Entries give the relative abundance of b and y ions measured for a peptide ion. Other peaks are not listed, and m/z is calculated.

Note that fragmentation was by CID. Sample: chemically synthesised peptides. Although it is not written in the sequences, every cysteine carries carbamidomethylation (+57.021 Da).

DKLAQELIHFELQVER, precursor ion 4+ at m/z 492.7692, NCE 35
152.584=1 "y2++"
175.119=4 "y1+"
179.110=1 "b3++"
202.119=5 "y3++"
214.629=1 "b4++"
244.129=2 "b2+"
266.148=7 "y4++"
278.658=8 "b5++"
304.162=20 "y2+"
322.690=4 "y5++"
343.179=7 "b6++"
350.198=1 "b9+++"
353.186=1 "y8+++"
387.211=1 "y6++"
399.221=6 "b10+++"
399.721=6 "b7++"
403.230=89 "y3+"
428.250=7 "b4+"
428.575=7 "y10+++"
442.235=7 "b11+++"
456.263=4 "b8++"
471.589=6 "y11+++"
479.929=10 "b12+++"
514.275=11 "y12+++"
524.793=2 "b9++"
529.275=3 "y8++"
531.289=23 "y4+"
555.638=5 "b14+++"
556.309=6 "b5+"
575.649=6 "y14+++"
585.817=27 "y9++"
598.327=4 "b10++"
618.348=2 "y15+++"
642.359=16 "y10++"
644.373=3 "y5+"
662.848=96 "b11++"
685.352=9 "b6+"
706.880=24 "y11++"
719.390=100 "b12++"
770.910=1 "y12++"
773.415=1 "y6+"
783.420=42 "b13++"
798.436=1 "b7+"
806.428=1 "y13++"
832.954=1 "b14++"
897.475=1 "b15++"
911.520=1 "b8+"
920.484=1 "y7+"
1048.579=1 "b9+"
1057.542=1 "y8+"
1195.647=1 "b10+"
1324.690=1 "b11+"

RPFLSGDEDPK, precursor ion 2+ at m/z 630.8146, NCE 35
244.166=28 "y2+"
254.161=1 "b2+"
301.176=1 "b5++"
359.193=2 "y3+"
374.161=1 "y7++"
387.201=1 "b7++"
401.230=1 "b3+"
451.722=1 "b8++"
488.235=9 "y4+"
504.238=1 "y9++"
514.314=1 "b4+"
552.764=1 "y10++"
557.762=1 "b10++"
601.346=2 "b5+"
658.367=1 "b6+"
660.284=1 "y6+"
747.316=1 "y7+"
773.394=18 "b7+"
860.400=1 "y8+"
902.437=3 "b8+"
1007.468=2 "y9+"
1017.464=100 "b9+"
1104.521=2 "y10+"
1114.516=1 "b10+"

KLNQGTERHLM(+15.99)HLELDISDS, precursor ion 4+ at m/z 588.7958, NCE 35
221.077=6 "y2+"
242.186=1 "b2+"
271.158=1 "b5++"
308.109=2 "y3+"
321.682=1 "b6++"
355.525=1 "b9+++"
356.229=1 "b3+"
386.203=1 "b7++"
393.219=1 "b10+++"
421.193=1 "y4+"
442.231=1 "b11+++"
464.254=1 "b8++"
475.894=1 "y12+++"
484.288=3 "b4+"
525.612=6 "b13+++"
532.783=1 "b9++"
536.220=1 "y5+"
541.309=1 "b5+"
568.626=31 "b14+++"
604.625=1 "y15+++"
606.321=4 "b15+++"
623.632=2 "y16+++"
642.357=1 "b6+"
644.663=2 "b16+++"
644.808=100 "y11++"
649.304=1 "y6+"
662.843=2 "b11++"
666.318=1 "y17+++"
704.332=1 "y18+++"
731.373=6 "b12++"
742.027=2 "y19+++"
771.400=1 "b7+"
778.346=1 "y7+"
787.915=2 "b13++"
791.388=1 "y13++"
852.436=2 "b14++"
891.431=1 "y8+"
906.433=1 "y15++"
908.978=1 "b15++"
927.501=1 "b8+"
934.944=1 "y16++"
966.491=16 "b16++"
1023.033=2 "b17++"
1028.490=1 "y9+"
1064.560=1 "b9+"
1066.549=1 "b18++"
1112.537=1 "y19++"
1177.644=1 "b10+"

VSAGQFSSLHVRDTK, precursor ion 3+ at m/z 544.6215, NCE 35
182.097=1 "y3++"
187.108=11 "b2+"
248.160=11 "y2+"
258.145=1 "b3+"
260.148=1 "y4++"
315.166=1 "b4+"
363.187=1 "y3+"
378.212=1 "y6++"
434.754=1 "y7++"
443.225=3 "b5+"
478.270=3 "y8++"
519.289=2 "y4+"
557.288=1 "b11++"
590.293=1 "b6+"
595.320=17 "y10++"
618.357=1 "y5+"
635.339=1 "b12++"
659.349=10 "y11++"
687.860=27 "y12++"
692.852=49 "b13++"
723.378=100 "y13++"
743.376=2 "b14++"
755.416=1 "y6+"
764.357=1 "b8+"
766.894=55 "y14++"
868.500=1 "y7+"
877.441=1 "b9+"
955.532=1 "y8+"
1014.500=1 "b10+"
1042.564=1 "y9+"
1113.569=1 "b11+"
1189.632=1 "y10+"
1269.670=1 "b12+"

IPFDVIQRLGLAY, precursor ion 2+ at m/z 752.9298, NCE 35
211.144=1 "b2+"
253.118=9 "y2+"
346.708=1 "y6++"
358.213=4 "b3+"
366.202=4 "y3+"
423.224=7 "y4+"
467.279=1 "y8++"
473.239=18 "b4+"
485.279=9 "b8++"
536.308=9 "y5+"
541.821=9 "b9++"
570.332=74 "b10++"
572.308=31 "b5+"
574.327=1 "y10++"
626.874=53 "b11++"
647.861=4 "y11++"
662.393=100 "b12++"
685.392=14 "b6+"
692.409=46 "y6+"
696.388=60 "y12++"
813.451=14 "b7+"
820.468=50 "y7+"
933.552=72 "y8+"
969.552=38 "b8+"
1032.620=27 "y9+"
1082.636=42 "b9+"
1139.657=35 "b10+"
1147.647=27 "y10+"
1252.741=23 "b11+"
1294.715=29 "y11+"
1323.778=4 "b12+"
1391.768=5 "y12+"

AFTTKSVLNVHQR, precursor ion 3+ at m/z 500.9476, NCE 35
152.092=1 "y2++"
175.119=3 "y1+"
219.113=7 "b2+"
220.622=5 "y3++"
270.156=3 "y4++"
275.155=2 "b5++"
303.178=9 "y2+"
318.671=1 "b6++"
320.160=3 "b3+"
327.178=5 "y5++"
368.205=1 "b7++"
383.720=5 "y6++"
421.208=1 "b4+"
424.747=1 "b8++"
433.254=2 "y7++"
440.236=25 "y3+"
531.303=2 "b10++"
539.305=9 "y4+"
540.817=11 "y9++"
549.303=1 "b5+"
591.341=25 "y10++"
599.833=3 "b11++"
636.335=2 "b6+"
641.865=100 "y11++"
653.348=12 "y5+"
663.862=3 "b12++"
715.399=6 "y12++"
735.404=3 "b7+"
766.432=4 "y6+"
848.488=2 "b8+"
865.500=1 "y7+"
952.532=3 "y8+"
962.531=3 "b9+"
1061.599=1 "b10+"
1080.627=1 "y9+"
1181.675=1 "y10+"

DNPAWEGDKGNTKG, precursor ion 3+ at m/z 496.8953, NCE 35
153.095=1 "y3++"
204.134=1 "y2+"
210.116=1 "y4++"
230.077=14 "b2+"
302.674=1 "y6++"
305.182=1 "y3+"
327.130=1 "b3+"
360.188=1 "y7++"
388.698=4 "y8++"
398.167=2 "b4+"
419.225=1 "y4+"
453.220=12 "y9++"
476.246=5 "y5+"
507.220=1 "b9++"
535.731=2 "b10++"
546.259=15 "y10++"
584.246=2 "b5+"
592.752=2 "b11++"
604.341=1 "y6+"
630.304=100 "y12++"
643.276=21 "b12++"
687.326=1 "y13++"
707.323=1 "b13++"
713.289=4 "b6+"
719.368=1 "y7+"
770.310=1 "b7+"
776.390=1 "y8+"
885.337=1 "b8+"
905.432=1 "y9+"
1013.432=1 "b9+"
1070.454=1 "b10+"
1091.512=1 "y10+"
1162.549=1 "y11+"
1184.497=1 "b11+"

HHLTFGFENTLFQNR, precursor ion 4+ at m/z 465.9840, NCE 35
175.119=1 "y1+"
194.608=1 "b3++"
209.114=1 "y3++"
212.780=1 "b5+++"
245.132=5 "b4++"
275.125=1 "b2+"
282.648=17 "y4++"
289.162=3 "y2+"
318.666=1 "b5++"
323.824=1 "b8+++"
339.190=7 "y5++"
347.177=1 "b6++"
361.838=1 "b9+++"
388.209=1 "b3+"
389.714=9 "y6++"
395.521=25 "b10+++"
417.220=15 "y3+"
420.711=1 "b7++"
433.216=79 "b11+++"
482.238=10 "b12+++"
485.233=3 "b8++"
489.257=2 "b4+"
511.257=1 "y8++"
524.925=2 "b13+++"
542.254=8 "b9++"
564.289=100 "y4+"
575.290=1 "y14+++"
584.791=3 "y9++"
592.778=92 "b10++"
613.302=2 "y10++"
636.325=1 "b5+"
649.320=26 "b11++"
677.373=10 "y5+"
686.836=1 "y11++"
693.347=1 "b6+"
722.854=1 "b12++"
778.421=1 "y6+"
840.415=1 "b7+"
862.431=1 "y14++"
892.464=1 "y7+"
969.458=1 "b8+"
1021.506=1 "y8+"

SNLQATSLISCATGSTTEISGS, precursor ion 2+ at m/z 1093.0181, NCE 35
363.187=3 "y4+"
443.225=22 "b4+"
492.230=13 "y5+"
514.262=4 "b5+"
593.278=24 "y6+"
694.325=13 "y7+"
781.357=12 "y8+"
815.426=13 "b8+"
838.379=35 "y9+"
928.510=32 "b9+"
939.427=38 "y10+"
1010.464=38 "y11+"
1015.542=17 "b10+"
1170.494=21 "y12+"
1257.526=100 "y13+"
1347.657=9 "b13+"
1370.610=28 "y14+"
1483.694=5 "y15+"
1491.711=25 "b15+"
1592.758=10 "b16+"
1671.774=4 "y17+"
1742.811=9 "y18+"
1983.954=25 "y20+"

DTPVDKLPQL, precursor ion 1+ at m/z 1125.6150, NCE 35
314.135=1 "b3+"
357.213=2 "y3+"
413.203=2 "b4+"
470.297=2 "y4+"
528.230=4 "b5+"
598.392=5 "y5+"
656.325=14 "b6+"
713.419=3 "y6+"
769.409=100 "b7+"
812.488=1 "y7+"
866.462=2 "b8+"
909.540=11 "y8+"
994.520=8 "b9+"
1010.588=25 "y9+"